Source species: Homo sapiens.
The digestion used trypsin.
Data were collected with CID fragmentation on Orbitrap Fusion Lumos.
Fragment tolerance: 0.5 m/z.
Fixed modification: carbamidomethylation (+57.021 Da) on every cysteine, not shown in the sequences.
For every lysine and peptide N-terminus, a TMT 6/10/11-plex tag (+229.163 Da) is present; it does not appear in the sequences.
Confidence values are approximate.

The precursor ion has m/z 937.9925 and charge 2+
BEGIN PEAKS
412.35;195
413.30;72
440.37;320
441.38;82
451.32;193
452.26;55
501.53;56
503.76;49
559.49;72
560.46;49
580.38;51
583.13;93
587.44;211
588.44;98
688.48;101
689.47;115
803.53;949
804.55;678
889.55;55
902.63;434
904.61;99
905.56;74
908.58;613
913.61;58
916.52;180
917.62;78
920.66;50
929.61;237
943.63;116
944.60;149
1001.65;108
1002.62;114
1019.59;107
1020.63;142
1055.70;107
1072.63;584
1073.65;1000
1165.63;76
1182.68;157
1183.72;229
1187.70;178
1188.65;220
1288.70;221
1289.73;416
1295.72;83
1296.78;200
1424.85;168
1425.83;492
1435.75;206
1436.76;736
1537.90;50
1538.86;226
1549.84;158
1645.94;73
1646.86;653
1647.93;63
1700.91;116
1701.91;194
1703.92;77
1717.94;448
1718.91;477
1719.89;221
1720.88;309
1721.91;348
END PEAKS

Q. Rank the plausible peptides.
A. PIFTDESYLELYR
How sure: 99%

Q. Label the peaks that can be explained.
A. a2 412.35, b2 440.37, b2 13C 441.38, y3 451.32, y3 13C 452.26, a3 559.49, y4 580.38, b3 587.44, b3 13C 588.44, b4 688.48, b5 803.53, a6 904.61, y7 943.63, b7-H2O 1001.65, b7 1019.59, y8 1072.63, b8-NH3 1165.63, b8 1182.68, y9 1187.70, y10 1288.70, b9 1295.72, b10 1424.85, y11 1435.75, b11 1537.90, b12 1700.91